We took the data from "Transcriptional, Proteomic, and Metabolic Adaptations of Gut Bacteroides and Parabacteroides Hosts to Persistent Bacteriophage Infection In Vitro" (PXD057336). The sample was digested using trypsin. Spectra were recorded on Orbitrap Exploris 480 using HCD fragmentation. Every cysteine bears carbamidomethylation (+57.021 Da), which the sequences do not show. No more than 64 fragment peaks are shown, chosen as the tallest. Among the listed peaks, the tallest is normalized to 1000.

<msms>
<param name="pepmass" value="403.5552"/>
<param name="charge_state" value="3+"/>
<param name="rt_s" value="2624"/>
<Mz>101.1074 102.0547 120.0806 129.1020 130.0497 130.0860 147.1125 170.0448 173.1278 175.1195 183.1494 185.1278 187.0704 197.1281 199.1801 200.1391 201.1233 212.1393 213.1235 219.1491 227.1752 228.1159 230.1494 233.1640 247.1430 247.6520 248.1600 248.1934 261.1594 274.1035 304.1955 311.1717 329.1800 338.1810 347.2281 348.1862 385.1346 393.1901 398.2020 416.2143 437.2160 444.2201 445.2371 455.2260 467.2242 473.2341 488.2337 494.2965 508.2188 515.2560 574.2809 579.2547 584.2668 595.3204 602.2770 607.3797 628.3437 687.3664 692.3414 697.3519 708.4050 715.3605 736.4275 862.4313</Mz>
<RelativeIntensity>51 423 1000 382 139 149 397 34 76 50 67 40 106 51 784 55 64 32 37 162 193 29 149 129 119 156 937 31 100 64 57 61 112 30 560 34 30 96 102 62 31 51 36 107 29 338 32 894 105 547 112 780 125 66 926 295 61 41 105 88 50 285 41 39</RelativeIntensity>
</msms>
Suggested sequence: KAESGELFVTK (confident)
Modified residues: none
Formula: C54H89N13O18
Bonds covered: 9 of 10
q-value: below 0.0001
Neutral mass: 1207.644 Da
Labelled peaks:
mz,ion
120.0806,imm(F)
248.1600,y2
602.2770,b6
494.2965,y4
347.2281,y3
102.0547,imm(E)
147.1125,y1
129.1020,y1-H2O
473.2341,b5
607.3797,y5
715.3605,b7
219.1491,FV-CO internal
247.6520,y4²⁺
130.0860,y1-NH3
230.1494,y2-H2O
233.1640,LF-CO internal
584.2668,b6-H2O
247.1430,FV internal
329.1800,b3
574.2809,a6
455.2260,b5-H2O
187.0704,GE internal
398.2020,b4-H2O
261.1594,LF internal
697.3519,b7-H2O
173.1278,VT-CO internal
274.1035,ESG internal
201.1233,VT internal
416.2143,b4
311.1717,b3-H2O
304.1955,y5²⁺
200.1391,b2
101.1074,a1
736.4275,y6
687.3664,a7
862.4313,b8
445.2371,a5
228.1159,b5-H2O²⁺
Likely interfering peptide: LIADAM[+15.9949]R, charge 2, m/z 403.22; its peaks: y1 175.1195, b2 227.1752, y3 393.1901, y4 508.2188, y5 579.2547, y6 692.3414